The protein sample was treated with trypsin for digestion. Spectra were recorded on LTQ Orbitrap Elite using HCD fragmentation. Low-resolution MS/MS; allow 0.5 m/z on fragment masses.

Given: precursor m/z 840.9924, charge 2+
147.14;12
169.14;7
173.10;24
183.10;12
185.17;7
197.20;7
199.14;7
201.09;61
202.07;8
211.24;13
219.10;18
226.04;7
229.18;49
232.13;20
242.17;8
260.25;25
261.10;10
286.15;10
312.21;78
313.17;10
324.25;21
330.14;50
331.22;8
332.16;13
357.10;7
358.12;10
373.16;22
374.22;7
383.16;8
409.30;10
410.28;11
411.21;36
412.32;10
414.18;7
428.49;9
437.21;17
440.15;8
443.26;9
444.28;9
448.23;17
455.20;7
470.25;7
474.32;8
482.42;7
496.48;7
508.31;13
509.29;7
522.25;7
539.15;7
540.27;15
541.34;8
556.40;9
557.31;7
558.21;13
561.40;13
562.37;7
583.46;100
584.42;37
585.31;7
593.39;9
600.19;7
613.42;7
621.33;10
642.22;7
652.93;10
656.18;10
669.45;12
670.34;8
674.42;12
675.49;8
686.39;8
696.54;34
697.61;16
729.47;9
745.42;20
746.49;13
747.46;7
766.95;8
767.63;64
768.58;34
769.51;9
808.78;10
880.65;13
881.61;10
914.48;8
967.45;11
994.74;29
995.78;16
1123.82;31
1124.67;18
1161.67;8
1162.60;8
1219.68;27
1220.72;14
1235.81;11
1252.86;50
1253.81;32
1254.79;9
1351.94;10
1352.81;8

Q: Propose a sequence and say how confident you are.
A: DLTVEENIALPLILK (99%)

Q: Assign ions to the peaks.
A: 147.14: y1 | 201.09: a2 | 211.24: b2-18 | 229.18: b2 | 242.17: y2-18 | 260.25: y2 | 312.21: b3-18 | 330.14: b3 | 411.21: b4-18 | 412.32: b4-18+i | 540.27: b5-18 | 558.21: b5 | 583.46: y5 | 584.42: y5+i | 669.45: b6-18 | 696.54: y6 | 697.61: y6+i | 767.63: y7 | 768.58: y7+i | 880.65: y8 | 914.48: b8 | 967.45: b9-18 | 994.74: y9 | 995.78: y9+i | 1123.82: y10 | 1124.67: y10+i | 1235.81: y11-17 | 1252.86: y11 | 1253.81: y11+i | 1351.94: y12 | 1352.81: y12+i

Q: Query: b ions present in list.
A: b2, b3, b5 and b8.